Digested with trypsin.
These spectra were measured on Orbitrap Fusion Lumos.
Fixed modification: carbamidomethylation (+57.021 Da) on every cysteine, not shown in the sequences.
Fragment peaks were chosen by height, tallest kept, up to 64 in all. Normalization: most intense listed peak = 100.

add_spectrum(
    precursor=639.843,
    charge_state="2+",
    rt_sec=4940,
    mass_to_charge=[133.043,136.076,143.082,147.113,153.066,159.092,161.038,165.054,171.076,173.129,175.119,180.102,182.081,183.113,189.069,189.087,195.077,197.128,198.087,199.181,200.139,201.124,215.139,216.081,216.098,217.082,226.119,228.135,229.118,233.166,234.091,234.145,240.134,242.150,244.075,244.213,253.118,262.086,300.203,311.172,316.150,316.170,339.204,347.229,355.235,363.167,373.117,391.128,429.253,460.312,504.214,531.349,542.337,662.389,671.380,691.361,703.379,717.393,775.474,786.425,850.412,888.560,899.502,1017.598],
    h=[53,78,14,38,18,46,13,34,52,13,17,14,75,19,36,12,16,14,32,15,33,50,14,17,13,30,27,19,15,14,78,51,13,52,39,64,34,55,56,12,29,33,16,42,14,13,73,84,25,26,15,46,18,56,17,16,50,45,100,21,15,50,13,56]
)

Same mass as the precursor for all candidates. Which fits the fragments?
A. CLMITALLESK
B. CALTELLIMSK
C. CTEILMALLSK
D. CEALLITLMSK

Pick C, CTEILMALLSK. Ion types: b and y; matched: 2 for A, 2 for B, 12 for C and 2 for D.

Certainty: very high
Matched peaks: a1 at 133.043, y1 at 147.113, a2 at 234.091, y2 at 234.145, b2-H2O at 244.075, b2 at 262.086, internal LMA at 316.170, y3 at 347.229, b3-H2O at 373.117, b3 at 391.128, internal ILMA at 429.253, y4 at 460.312, b4 at 504.214, y5 at 531.349, y6 at 662.389, y7 at 775.474, y8 at 888.560, y9 at 1017.598